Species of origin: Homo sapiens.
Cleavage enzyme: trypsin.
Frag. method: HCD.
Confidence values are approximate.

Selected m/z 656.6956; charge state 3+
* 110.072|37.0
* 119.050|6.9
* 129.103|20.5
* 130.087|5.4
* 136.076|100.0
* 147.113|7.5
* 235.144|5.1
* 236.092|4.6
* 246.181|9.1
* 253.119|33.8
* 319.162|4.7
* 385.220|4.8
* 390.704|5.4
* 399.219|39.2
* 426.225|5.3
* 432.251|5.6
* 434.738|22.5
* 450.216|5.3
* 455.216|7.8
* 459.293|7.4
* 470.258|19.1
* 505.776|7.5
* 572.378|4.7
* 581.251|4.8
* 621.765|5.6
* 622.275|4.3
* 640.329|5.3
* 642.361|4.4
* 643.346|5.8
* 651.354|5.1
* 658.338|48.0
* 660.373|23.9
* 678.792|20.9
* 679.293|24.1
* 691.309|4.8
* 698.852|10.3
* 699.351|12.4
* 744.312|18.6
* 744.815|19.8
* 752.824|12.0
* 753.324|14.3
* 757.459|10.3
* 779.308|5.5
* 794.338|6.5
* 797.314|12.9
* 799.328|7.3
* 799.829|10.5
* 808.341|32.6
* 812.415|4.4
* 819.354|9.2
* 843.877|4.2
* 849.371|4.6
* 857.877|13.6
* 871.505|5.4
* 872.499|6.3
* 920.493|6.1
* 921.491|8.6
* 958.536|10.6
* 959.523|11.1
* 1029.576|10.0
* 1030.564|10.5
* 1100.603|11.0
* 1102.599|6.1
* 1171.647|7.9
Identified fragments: [(147.113, "y1"), (246.181, "y2"), (459.293, "y4"), (572.378, "y5"), (757.459, "y7"), (871.505, "y8"), (958.536, "y9"), (1029.576, "y10"), (1100.603, "y11"), (1171.647, "y12"), (920.493, "y18^2+"), (660.373, "b6"), (399.219, "b7^2+"), (434.738, "b8^2+"), (470.258, "b9^2+"), (505.776, "b10^2+"), (698.852, "b14^2+"), (812.415, "b16^2+"), (129.103, "y1-18"), (130.087, "y1-17"), (642.361, "b6-18"), (643.346, "b6-17"), (390.704, "b7-17^2+"), (426.225, "b8-17^2+"), (921.491, "b9-18"), (110.072, "imm. H"), (136.076, "imm. Y"), (699.351, "b14^2+ isotope")]
Best match: KGYTPLHAAASNGQINVVK
Confidence: confident
Lower-ranked matches: none found
Monoisotopic mass: 1967.0589 Da
Intensity explained: 51%
Source protein: Serine/threonine-protein phosphatase 6 regulatory ankyrin repeat subunit B (ANKRD44, Q8N8A2)
Organism: Homo sapiens